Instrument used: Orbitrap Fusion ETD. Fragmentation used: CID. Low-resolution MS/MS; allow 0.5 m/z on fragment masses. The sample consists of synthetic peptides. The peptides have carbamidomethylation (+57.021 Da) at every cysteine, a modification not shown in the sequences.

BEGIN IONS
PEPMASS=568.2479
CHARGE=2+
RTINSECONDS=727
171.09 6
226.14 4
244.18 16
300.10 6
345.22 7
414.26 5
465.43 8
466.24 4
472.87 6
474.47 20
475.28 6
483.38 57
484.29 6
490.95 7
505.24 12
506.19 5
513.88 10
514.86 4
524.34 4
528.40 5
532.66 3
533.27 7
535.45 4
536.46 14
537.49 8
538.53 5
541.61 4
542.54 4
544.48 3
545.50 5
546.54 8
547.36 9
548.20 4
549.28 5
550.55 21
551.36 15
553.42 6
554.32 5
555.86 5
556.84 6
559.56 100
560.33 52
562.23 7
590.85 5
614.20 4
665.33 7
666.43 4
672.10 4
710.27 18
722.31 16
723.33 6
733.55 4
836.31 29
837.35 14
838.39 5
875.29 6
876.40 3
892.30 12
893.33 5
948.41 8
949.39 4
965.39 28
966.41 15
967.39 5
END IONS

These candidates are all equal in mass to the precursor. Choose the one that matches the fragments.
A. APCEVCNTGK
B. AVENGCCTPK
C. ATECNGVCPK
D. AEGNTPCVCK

B

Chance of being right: 99%
Peak identities: b2 (171.09), y2-H2O (226.14), y2 (244.18), b3 (300.10), y3 (345.22), b4 (414.26), y8²⁺ (483.38), y4 (505.24), y4 13C (506.19), prec-H2O²⁺ (559.56), b6-NH3 (614.20), y5 (665.33), y5 13C (666.43), y6 (722.31), y6 13C (723.33), y7 (836.31), y7 13C (837.35), b8-NH3 (875.29), b8-NH3 13C (876.40), b8 (892.30), b8 13C (893.33), y8-NH3 (948.41), y8-NH3 13C (949.39), y8 (965.39), y8 13C (966.41)